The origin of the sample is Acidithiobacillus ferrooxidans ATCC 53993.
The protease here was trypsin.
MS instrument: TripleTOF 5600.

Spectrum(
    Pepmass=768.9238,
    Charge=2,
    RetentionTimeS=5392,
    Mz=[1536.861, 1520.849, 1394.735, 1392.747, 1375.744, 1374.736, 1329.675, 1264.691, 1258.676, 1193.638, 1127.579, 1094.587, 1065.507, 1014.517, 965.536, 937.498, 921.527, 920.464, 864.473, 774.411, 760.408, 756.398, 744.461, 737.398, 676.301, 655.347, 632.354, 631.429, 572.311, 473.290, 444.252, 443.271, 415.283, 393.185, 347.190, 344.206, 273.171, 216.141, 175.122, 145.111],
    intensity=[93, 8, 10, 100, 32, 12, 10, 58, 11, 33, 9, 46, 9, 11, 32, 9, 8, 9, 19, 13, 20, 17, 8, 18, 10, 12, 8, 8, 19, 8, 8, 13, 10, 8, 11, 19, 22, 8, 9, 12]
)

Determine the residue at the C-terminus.
R, arginine.

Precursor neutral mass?
Mass (neutral) 1535.833 Da, computed as (m/z − 1.00728) × 2.

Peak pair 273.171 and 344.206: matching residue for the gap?
The distance between the peaks is 71.035, which fits the residue mass of alanine (A), 71.037.

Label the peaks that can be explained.
y1: 175.122
y8: 965.536
y9: 1094.587
y10: 1193.638
y11: 1264.691
b1: 273.171
b2: 344.206
b3: 443.271
b4: 572.311
b6: 774.411
b5-H2O: 655.347
b6-H2O: 756.398
b7-NH3: 920.464
a3: 415.283
precursor-NH3++: 760.408
whole tag: 145.111

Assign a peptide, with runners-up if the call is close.
(+144.10)-QAVETTYQALLR
Assignment confidence: secure
Runners-up: none found

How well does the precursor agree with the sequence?
Calculation gives m/z 768.9287, hence an error of -6.4 ppm.

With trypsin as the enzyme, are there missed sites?
No.

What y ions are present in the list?
y1, y8, y9, y10 and y11.

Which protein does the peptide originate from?
Phosphoesterase (DN052_12190, A0A2W1KD48), residues 575 to 586 (not unique: other genes encoding it, 1).